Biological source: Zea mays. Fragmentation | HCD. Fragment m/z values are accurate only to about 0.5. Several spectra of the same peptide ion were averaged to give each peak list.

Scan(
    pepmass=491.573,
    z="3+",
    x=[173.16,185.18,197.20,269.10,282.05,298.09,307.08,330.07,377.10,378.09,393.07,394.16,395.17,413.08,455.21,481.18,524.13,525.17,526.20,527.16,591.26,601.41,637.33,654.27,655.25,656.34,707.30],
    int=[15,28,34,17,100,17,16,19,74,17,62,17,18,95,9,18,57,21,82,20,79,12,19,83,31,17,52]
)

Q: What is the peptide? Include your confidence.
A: GSHMLQIDVDTEK [99%]

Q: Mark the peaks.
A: b3 at 282.05, b4 at 413.08, b6 at 654.27, b5 at 526.20, y5 at 591.26, y3 at 377.10, b6 13C at 655.25, b5 13C at 527.16, b4-H2O at 395.17, y3 13C at 378.09

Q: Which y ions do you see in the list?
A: y3 and y5.